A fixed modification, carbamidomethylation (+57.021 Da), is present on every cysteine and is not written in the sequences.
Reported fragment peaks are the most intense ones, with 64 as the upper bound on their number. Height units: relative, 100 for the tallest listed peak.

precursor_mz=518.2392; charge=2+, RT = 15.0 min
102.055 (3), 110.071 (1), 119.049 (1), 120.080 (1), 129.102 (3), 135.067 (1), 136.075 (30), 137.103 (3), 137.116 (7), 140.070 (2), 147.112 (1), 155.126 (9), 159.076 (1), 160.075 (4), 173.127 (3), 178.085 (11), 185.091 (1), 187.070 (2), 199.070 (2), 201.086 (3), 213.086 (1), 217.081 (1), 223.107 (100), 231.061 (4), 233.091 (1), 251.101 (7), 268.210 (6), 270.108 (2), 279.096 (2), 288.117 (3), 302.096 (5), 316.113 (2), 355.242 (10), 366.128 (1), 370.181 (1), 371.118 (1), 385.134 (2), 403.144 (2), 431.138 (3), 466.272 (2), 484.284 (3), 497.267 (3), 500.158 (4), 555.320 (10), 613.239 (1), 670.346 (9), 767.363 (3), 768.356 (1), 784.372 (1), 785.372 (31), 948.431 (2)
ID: SYDDAESLK(+8)
Estimated confidence: 99%
Competing matches: none close
Modifications: a heavy SILAC label on K9
Chemical formula: C37[13C]6H66N8[15N]2O19
Monoisotopic mass: 1034.4648 Da
Bonds covered: 8 of 8
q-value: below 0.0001
Protein match: DNA topoisomerase 2-beta (TOP2B, Q02880)
Residues: 542-550
Organism: Homo sapiens
Neutral mass: 1034.464 Da
Stretches of unproven order: none
Marked peaks: {"immonium E": 102.055, "immonium Y": 136.075, "y(1)-H2O": 137.116, "y(1)": 155.126, "DA-CO internal": 159.076, "DA internal": 187.070, "ES-H2O internal": 199.070, "AE internal": 201.086, "ES internal": 217.081, "a(2)": 223.107, "DD internal": 231.061, "b(2)-H2O": 233.091, "b(2)": 251.101, "y(2)": 268.210, "AES-H2O internal": 270.108, "YD internal": 279.096, "AES internal": 288.117, "DDA internal": 302.096, "DAE internal": 316.113, "y(3)": 355.242, "b(3)": 366.128, "DAES internal": 403.144, "DDAE internal": 431.138, "y(4)-H2O": 466.272, "y(4)": 484.284, "y(5)": 555.320, "y(6)": 670.346, "y(7)-H2O": 767.363, "y(7)": 785.372, "y(8)": 948.431}

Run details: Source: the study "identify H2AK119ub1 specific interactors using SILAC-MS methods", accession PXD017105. Organism(s): Homo sapiens. Recorded for this sample: strain: HEK293T; material: nuclear extract pull-down; extract: mononucleosome pull-down, in-gel digest; bait: H2AK119ub1 mononucleosome and unmodified H2A mononucleosome mixed. Proteins were proteolysed with trypsin. Run on Q Exactive, fragmented with HCD.